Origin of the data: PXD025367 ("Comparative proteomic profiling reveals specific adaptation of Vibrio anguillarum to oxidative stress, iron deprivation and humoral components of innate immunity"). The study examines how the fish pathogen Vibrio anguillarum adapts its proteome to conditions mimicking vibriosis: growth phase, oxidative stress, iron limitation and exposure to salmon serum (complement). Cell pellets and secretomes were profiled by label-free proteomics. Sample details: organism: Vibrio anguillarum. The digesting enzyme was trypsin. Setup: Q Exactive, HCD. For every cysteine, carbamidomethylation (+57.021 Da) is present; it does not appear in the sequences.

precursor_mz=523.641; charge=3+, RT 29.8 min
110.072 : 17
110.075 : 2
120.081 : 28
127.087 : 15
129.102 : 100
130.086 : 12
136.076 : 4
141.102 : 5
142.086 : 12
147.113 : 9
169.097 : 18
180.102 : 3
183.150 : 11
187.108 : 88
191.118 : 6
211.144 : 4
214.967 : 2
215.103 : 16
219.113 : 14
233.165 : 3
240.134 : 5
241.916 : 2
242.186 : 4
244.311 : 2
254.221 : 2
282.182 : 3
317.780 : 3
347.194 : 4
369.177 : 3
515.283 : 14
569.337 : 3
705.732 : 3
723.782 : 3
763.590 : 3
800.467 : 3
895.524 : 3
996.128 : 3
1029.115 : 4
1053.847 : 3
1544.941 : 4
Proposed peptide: DVAFIKPLAVPAAEK (0.80)
Measured neutral mass: 1567.901 Da
Ion assignments:
y1: 147.11
y3: 347.19
y5: 515.28
y9: 895.52
b2: 215.10
y1-H2O: 129.10
y1-NH3: 130.09
a2: 187.11
internal PAA: 240.13
internal PLA: 282.18
internal PAAE: 369.18
Imm-F: 120.08